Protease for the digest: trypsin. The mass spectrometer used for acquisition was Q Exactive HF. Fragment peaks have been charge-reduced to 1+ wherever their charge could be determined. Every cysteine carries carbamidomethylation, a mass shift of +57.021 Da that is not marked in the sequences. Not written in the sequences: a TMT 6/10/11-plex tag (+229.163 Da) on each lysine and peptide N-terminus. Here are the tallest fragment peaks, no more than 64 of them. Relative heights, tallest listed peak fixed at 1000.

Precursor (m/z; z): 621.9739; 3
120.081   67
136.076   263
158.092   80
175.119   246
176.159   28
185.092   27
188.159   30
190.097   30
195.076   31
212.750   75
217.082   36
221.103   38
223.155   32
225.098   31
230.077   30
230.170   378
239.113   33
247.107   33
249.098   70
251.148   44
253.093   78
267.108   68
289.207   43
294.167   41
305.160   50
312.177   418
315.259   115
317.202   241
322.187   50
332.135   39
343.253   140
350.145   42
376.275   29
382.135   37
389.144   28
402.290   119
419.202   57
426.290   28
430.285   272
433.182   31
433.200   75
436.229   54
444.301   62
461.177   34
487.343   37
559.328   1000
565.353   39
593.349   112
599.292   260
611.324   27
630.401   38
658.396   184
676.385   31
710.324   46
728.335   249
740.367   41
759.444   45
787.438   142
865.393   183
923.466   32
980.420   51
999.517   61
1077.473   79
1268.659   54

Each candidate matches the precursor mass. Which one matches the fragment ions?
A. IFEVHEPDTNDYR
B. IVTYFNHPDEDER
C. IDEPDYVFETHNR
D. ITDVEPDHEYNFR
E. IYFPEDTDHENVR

Chosen: D (ITDVEPDHEYNFR).

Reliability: near certain, 99%
Fragment matches: 120.081 (Imm-F), 136.076 (Imm-Y), 158.092 (y1-NH3), 175.119 (y1), 217.082 (int. TD), 225.098 (int. DH-CO), 230.170 (cleaved tag), 239.113 (int. HE-CO), 249.098 (int. HE-H2O), 253.093 (int. DH), 267.108 (int. HE), 305.160 (y2-NH3), 315.259 (a1), 322.187 (y2), 343.253 (b1), 350.145 (int. PDH), 382.135 (int. DHE), 419.202 (y3-NH3), 426.290 (b2-H2O), 433.200 (y6++), 436.229 (y3), 444.301 (b2), 559.328 (b3), 599.292 (y4), 630.401 (a4), 658.396 (b4), 710.324 (y5-H2O), 728.335 (y5), 759.444 (a5), 787.438 (b5), 865.393 (y6), 980.420 (y7), 999.517 (b7), 1077.473 (y8)